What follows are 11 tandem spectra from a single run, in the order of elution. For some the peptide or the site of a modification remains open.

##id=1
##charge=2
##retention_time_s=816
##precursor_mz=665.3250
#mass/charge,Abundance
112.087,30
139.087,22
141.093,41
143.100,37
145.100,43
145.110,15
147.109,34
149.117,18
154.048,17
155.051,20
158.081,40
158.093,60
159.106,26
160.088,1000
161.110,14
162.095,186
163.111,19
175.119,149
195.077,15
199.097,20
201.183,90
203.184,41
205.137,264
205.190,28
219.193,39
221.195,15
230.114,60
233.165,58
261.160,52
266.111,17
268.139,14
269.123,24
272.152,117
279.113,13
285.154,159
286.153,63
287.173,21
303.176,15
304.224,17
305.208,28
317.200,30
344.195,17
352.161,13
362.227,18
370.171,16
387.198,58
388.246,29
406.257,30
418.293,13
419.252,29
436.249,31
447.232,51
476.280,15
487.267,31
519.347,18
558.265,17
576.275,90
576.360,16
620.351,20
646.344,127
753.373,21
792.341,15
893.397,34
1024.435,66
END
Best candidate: (+304.21)-MTTDEGTGGR with an M+1 precursor
Chance of being right: 75%
Fragment assignments:
- immonium R-NH3, 112.087
- y1-NH3, 158.093
- y1, 175.119
- b1, 436.249
- y5, 447.232
- y6-H2O, 558.265
- y6, 576.275
- b4, 753.373
- y8, 792.341
- y9, 893.397

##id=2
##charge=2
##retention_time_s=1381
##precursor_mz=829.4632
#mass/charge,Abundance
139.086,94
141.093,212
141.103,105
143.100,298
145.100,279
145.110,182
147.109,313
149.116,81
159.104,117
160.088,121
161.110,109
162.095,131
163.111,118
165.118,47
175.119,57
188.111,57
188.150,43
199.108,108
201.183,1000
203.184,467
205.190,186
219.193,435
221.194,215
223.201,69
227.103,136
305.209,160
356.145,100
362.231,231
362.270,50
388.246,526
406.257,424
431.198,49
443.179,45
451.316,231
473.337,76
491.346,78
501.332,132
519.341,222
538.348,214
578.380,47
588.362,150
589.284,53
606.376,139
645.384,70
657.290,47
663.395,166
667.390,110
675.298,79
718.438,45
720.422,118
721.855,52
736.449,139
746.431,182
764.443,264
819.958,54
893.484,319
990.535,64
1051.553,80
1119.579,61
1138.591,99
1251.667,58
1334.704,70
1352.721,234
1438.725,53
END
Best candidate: (+304.21)-TLSGTPEESK(+304.21) with an M+1 precursor
Chance of being right: 99%
Fragment assignments:
- cleaved tag, 305.209
- PEE internal, 356.145
- b1, 406.257
- y1, 451.316
- a2, 491.346
- b2-H2O, 501.332
- b2, 519.341
- y2, 538.348
- a3, 578.380
- b3-H2O, 588.362
- b3, 606.376
- b4-H2O, 645.384
- b4, 663.395
- y3, 667.390
- a5, 736.449
- b5-H2O, 746.431
- b5, 764.443
- parent-H2O 2+, 819.958
- y5, 893.484
- b7, 990.535
- y7, 1051.553
- b8, 1119.579
- y8, 1138.591
- y9, 1251.667

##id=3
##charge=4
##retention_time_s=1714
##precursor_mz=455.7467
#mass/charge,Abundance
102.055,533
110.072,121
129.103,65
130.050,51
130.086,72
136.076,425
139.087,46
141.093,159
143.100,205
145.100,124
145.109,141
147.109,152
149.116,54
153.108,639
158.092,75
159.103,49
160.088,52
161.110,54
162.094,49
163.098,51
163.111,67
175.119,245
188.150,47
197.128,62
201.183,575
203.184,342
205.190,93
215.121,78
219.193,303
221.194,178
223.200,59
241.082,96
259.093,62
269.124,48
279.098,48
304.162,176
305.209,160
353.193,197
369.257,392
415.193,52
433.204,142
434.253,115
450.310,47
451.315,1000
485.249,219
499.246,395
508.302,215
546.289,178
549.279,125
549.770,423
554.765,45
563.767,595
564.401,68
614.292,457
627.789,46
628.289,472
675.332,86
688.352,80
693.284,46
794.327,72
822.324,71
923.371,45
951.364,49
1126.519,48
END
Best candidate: (+304.21)-EDRYEEEIK(+304.21) with an M+1 precursor
Chance of being right: 99%
Fragment assignments:
- immonium E, 102.055
- immonium Y, 136.076
- cleaved tag, 305.209
- b3 2+, 353.193
- b1, 434.253
- y1, 451.315
- b5 2+, 499.246
- b2, 549.279
- b6-H2O 2+, 554.765
- b6 2+, 563.767
- y2, 564.401
- b7 2+, 628.289
- b3-NH3, 688.352
- b6, 1126.519

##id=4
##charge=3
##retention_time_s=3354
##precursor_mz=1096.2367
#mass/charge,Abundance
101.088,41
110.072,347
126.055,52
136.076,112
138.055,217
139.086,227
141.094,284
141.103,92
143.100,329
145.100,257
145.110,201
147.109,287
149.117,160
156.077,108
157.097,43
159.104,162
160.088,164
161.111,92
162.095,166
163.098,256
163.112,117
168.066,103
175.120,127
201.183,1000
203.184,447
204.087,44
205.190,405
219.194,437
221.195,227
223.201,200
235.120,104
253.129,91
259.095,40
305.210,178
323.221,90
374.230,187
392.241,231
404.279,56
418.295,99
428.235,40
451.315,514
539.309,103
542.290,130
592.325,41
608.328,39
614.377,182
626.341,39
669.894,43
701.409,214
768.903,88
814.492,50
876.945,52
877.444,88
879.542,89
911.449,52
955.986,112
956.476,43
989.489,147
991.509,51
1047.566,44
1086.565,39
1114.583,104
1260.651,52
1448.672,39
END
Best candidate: (+304.21)-SFSTFDK(+304.21)DTDSAITNC(+57.02)ALSYK(+304.21) with an M+3 precursor
Chance of being right: 99%
Fragment assignments:
- immonium Y, 136.076
- cleaved tag, 305.210
- b1, 392.241
- y1, 451.315
- b2, 539.309
- b3-H2O, 608.328
- y2, 614.377
- b3, 626.341
- y3, 701.409
- b8 2+, 768.903
- y4, 814.492
- b10 2+, 876.945
- b10 2+ 13C, 877.444
- b11-H2O 2+, 911.449
- b12 2+, 955.986
- b6, 989.489
- y8, 1260.651

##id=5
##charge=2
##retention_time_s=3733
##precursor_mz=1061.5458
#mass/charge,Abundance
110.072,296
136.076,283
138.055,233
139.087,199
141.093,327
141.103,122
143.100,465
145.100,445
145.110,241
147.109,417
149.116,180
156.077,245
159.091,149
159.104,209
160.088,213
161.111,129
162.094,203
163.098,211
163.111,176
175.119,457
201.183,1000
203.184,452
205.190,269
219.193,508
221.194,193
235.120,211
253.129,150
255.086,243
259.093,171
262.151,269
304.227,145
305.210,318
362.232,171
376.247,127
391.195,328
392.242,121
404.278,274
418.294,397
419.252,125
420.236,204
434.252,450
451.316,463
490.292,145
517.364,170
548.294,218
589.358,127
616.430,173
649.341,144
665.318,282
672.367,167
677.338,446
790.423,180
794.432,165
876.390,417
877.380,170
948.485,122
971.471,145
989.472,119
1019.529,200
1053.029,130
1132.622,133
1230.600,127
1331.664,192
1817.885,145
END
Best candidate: (+304.21)-ENEITGALLPC(+57.02)LDESR with an M+1 precursor
Chance of being right: 99%
Fragment assignments:
- y1, 175.119
- y2, 262.151
- cleaved tag, 305.210
- y3, 391.195
- b1, 434.252
- b2, 548.294
- a3, 649.341
- b3, 677.338
- b4, 790.423
- y7, 876.390
- b6, 948.485
- y8-H2O, 971.471
- y8, 989.472
- b7, 1019.529
- b8, 1132.622
- y11, 1230.600
- y12, 1331.664

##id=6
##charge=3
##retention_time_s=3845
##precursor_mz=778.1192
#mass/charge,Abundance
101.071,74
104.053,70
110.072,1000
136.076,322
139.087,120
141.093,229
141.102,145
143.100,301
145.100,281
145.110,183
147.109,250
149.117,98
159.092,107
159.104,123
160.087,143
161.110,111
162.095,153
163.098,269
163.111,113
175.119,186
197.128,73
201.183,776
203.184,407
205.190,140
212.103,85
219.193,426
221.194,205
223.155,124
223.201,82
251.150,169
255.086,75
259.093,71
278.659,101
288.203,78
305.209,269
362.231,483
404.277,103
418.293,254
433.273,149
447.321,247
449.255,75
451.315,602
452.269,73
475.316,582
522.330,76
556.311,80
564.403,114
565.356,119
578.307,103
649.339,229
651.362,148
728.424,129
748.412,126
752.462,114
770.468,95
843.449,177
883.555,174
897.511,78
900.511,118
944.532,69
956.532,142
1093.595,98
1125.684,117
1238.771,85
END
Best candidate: (+304.21)-GLPPTLLELHLDYNK(+304.21) with an M+1 precursor
Chance of being right: 99%
Fragment assignments:
- immonium H, 110.072
- immonium Y, 136.076
- b1, 362.231
- a2, 447.321
- y1, 451.315
- b2, 475.316
- PPTLL internal, 522.330
- y2, 565.356
- y3, 728.424
- b5-H2O, 752.462
- b5, 770.468
- y4, 843.449
- b6, 883.555
- y5, 956.532
- y6, 1093.595
- b8, 1125.684
- b9, 1238.771

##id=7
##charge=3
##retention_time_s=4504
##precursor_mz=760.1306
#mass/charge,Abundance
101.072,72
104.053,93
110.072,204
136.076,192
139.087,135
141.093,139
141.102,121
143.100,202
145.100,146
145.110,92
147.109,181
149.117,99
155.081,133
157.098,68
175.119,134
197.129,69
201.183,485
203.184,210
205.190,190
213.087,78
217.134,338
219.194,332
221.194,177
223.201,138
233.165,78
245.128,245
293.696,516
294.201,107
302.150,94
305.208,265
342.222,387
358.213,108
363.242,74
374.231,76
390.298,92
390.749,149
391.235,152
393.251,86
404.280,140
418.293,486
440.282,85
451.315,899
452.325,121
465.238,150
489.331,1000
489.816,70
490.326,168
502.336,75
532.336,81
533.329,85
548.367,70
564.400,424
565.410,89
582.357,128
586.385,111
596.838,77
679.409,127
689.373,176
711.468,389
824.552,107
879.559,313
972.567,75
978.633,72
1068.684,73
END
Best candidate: (+304.21)-IAPPPVVSSGPFLFIK(+304.21) with an M+1 precursor
Chance of being right: 99%
Fragment assignments:
- GPF internal, 302.150
- PFL internal, 358.213
- a1, 390.298
- PPPV internal, 391.235
- PPVV internal, 393.251
- b1, 418.293
- y1, 451.315
- b2, 489.331
- y2, 564.400
- b3, 586.385
- y3, 711.468
- y4, 824.552
- b6, 879.559
- b7, 978.633
- y6, 1068.684

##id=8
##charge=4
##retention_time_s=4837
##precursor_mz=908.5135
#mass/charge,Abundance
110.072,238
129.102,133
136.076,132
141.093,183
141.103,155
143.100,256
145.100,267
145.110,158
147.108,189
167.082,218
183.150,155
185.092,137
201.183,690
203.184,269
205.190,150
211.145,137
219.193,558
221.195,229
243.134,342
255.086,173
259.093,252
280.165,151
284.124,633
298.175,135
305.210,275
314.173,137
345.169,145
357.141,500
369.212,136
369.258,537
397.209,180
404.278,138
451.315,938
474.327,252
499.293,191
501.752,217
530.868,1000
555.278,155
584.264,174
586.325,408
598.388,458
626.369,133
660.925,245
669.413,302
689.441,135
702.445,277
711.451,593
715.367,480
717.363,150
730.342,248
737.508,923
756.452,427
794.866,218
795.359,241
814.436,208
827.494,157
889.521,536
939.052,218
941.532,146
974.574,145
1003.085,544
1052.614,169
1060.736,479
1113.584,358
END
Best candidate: (+304.21)-K(+304.21)PLLPYTPGSDVAGVIEAVGDNASAFK(+304.21) with an M+2 precursor
Chance of being right: 99%
Fragment assignments:
- immonium Y, 136.076
- PL-CO internal, 183.150
- PL internal, 211.145
- IE internal, 243.134
- cleaved tag, 305.210
- IEA internal, 314.173
- PGSD internal, 357.141
- b1 2+, 369.258
- y1, 451.315
- b3 2+, 474.327
- b4 2+, 530.868
- y2, 598.388
- b6 2+, 660.925
- y3, 669.413
- b7-H2O 2+, 702.445
- b7 2+, 711.451
- b1, 737.508
- y4, 756.452
- y5, 827.494
- b11 2+, 889.521
- b12 2+, 939.052
- y6, 941.532
- b13 2+, 974.574
- b14 2+, 1003.085
- b15 2+, 1052.614
- b4, 1060.736
- y8, 1113.584

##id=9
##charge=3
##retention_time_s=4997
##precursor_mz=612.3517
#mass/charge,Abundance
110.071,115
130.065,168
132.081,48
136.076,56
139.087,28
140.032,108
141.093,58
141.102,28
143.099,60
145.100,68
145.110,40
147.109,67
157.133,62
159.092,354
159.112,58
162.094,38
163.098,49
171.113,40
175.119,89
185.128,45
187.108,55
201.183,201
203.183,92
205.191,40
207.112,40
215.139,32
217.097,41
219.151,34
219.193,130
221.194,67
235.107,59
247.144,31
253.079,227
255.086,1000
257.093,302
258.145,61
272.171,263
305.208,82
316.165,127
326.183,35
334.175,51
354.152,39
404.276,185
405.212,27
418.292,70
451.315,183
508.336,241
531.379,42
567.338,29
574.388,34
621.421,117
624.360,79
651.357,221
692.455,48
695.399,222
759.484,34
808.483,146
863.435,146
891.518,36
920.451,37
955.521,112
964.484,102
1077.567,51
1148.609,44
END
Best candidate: (+304.21)-VYGALM(+15.99)WALGK(+304.21) with an M+2 precursor
Chance of being right: 90%
Fragment assignments:
- immonium Y, 136.076
- immonium W, 159.092
- cleaved tag, 305.208
- b1, 404.276
- YGAL internal, 405.212
- y1, 451.315
- y2, 508.336
- b2, 567.338
- y3, 621.421
- b3, 624.360
- y4, 692.455
- b4, 695.399
- b5, 808.483
- b6-CH4SO, 891.518
- b6, 955.521

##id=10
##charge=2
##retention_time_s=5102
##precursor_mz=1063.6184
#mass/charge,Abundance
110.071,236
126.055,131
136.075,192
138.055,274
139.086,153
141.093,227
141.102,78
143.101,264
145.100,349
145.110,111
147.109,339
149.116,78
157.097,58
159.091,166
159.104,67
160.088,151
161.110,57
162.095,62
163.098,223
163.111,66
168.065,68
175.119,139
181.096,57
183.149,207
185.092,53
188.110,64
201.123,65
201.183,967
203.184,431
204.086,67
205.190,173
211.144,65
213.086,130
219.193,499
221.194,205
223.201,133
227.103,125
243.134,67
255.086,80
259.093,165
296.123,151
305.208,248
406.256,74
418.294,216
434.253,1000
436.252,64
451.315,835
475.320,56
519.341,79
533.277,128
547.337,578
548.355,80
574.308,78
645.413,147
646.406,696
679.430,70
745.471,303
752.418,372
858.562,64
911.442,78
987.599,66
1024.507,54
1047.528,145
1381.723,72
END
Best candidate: (+304.21)-EIVVLETLEDIDK(+304.21) with an M+2 precursor
Chance of being right: 99%
Fragment assignments:
- a1, 406.256
- b1, 434.253
- y1, 451.315
- a2, 519.341
- b2, 547.337
- b3, 646.406
- y3, 679.430
- b4, 745.471
- b5, 858.562
- b6, 987.599

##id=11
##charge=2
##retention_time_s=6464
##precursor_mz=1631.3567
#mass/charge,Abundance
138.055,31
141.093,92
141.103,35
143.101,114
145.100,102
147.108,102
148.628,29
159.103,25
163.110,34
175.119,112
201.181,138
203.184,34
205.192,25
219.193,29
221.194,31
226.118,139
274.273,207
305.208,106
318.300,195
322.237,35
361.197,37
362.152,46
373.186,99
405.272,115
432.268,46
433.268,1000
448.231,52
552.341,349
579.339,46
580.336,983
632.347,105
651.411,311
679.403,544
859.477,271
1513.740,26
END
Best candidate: (+304.21)-QFVPQFISQLQNEFYLDQVALSWR with an M+1 precursor
Chance of being right: 85%
Fragment assignments:
- y1, 175.119
- PQ internal, 226.118
- y2, 361.197
- PQF internal, 373.186
- a1, 405.272
- b1, 433.268
- y3, 448.231
- a2, 552.341
- b2, 580.336
- y5, 632.347
- a3, 651.411
- b3, 679.403
- y7, 859.477

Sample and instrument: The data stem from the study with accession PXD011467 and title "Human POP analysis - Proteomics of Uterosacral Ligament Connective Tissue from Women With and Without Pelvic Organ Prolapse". The sample was taken from Homo sapiens. Sample details: material: uterosacral ligament connective tissue. Peptides were produced with trypsin as the protease. MS used: Q Exactive.